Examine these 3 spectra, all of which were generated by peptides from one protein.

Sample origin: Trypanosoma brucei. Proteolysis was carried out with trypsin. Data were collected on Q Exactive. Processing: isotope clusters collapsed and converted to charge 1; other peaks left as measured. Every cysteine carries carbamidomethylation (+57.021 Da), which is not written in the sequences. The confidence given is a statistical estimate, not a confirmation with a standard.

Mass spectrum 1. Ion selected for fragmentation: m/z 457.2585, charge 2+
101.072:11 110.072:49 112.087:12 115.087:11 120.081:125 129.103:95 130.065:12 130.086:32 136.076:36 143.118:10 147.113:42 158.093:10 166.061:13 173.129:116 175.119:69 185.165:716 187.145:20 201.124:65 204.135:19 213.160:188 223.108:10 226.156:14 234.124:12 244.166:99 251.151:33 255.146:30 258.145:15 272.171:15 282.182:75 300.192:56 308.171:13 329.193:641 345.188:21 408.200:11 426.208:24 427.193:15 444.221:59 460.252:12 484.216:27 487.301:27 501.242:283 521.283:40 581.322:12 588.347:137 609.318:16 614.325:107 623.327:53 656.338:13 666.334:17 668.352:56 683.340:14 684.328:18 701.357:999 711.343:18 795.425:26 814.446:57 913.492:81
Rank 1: VISIGN[Deamidated]GPR (prob. 0.99)
Annotated peaks: imm R-NH3 (112.087) | y1-NH3 (158.093) | IS-CO internal (173.129) | y1 (175.119) | a2 (185.165) | IS internal (201.124) | b2 (213.160) | y2-NH3 (255.146) | SIG internal (258.145) | y2 (272.171) | b3-H2O (282.182) | b3 (300.192) | y3 (329.193) | y4-H2O (426.208) | y4-NH3 (427.193) | y4 (444.221) | y5-NH3 (484.216) | y5 (501.242) | y6 (614.325) | y7-NH3 (684.328) | y7 (701.357) | y8 (814.446)

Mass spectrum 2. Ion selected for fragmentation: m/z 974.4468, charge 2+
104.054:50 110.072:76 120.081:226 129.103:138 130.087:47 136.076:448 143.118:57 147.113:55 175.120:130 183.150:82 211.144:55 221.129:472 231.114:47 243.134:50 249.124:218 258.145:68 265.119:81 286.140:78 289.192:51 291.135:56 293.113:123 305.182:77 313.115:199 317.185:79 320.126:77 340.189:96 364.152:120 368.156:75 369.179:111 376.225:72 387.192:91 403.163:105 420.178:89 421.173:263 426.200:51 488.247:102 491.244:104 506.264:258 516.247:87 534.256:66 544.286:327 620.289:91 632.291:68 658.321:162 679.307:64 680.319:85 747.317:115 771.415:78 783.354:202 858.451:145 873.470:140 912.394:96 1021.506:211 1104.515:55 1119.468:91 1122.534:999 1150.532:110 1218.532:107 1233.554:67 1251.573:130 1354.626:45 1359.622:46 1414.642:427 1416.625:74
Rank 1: TFN[Deamidated]GIYEPLEYEDATGK (prob. 0.99)
Annotated peaks: imm F (120.081) | y1-H2O (129.103) | y1-NH3 (130.087) | imm Y (136.076) | y1 (147.113) | PL-CO internal (183.150) | PL internal (211.144) | a2 (221.129) | b2-H2O (231.114) | LE internal (243.134) | b2 (249.124) | YE-CO internal (265.119) | N[Deamidated]GI internal (286.140) | YE internal (293.113) | y3 (305.182) | FN[Deamidated]G internal (320.126) | EPL internal (340.189) | b3 (364.152) | b4-H2O (403.163) | b4 (421.173) | y5 (491.244) | a5 (506.264) | b5-H2O (516.247) | b5 (534.256) | y6 (620.289) | PLEYE internal (632.291) | b6-H2O (679.307) | PLEYED internal (747.317) | y7 (783.354) | y8 (912.394) | y10-H2O (1104.515) | y10 (1122.534) | y11 (1251.573) | y12 (1414.642)

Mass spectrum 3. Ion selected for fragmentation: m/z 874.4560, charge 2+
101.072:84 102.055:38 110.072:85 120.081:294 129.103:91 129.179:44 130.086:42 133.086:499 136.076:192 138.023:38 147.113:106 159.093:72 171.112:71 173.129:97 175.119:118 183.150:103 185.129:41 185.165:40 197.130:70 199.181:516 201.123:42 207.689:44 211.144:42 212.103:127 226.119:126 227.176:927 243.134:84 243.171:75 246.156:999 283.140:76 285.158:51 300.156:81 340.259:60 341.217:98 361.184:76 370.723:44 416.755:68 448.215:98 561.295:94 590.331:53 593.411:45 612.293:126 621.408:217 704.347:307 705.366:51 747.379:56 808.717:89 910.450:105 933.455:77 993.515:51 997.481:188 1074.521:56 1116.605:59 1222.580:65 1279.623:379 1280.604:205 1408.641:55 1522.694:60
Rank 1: LLLEGPQSYWLSN[Deamidated]AR (prob. 0.99)
Annotated peaks: imm Q (101.072) | imm E (102.055) | imm Y (136.076) | imm W (159.093) | LS-CO internal (173.129) | y1 (175.119) | a2 (199.181) | LS internal (201.123) | PQ internal (226.119) | b2 (227.176) | LE internal (243.134) | y2 (246.156) | GPQ internal (283.140) | LEG internal (300.156) | b3 (340.259) | y3 (361.184) | y4 (448.215) | y5 (561.295) | y6 (747.379) | y7 (910.450) | y8 (997.481) | y10 (1222.580) | y11 (1279.623) | y12 (1408.641)

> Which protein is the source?
Adenylosuccinate synthetase (Tb11.02.1120, Q386E7).

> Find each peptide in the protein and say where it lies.
LLLEGPQSYWLSNAR (309-323), TFNGIYEPLEYEDATGK (419-435), VISIGNGPR (585-593).

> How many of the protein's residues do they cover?
Coverage = 41/602 residues = 7%.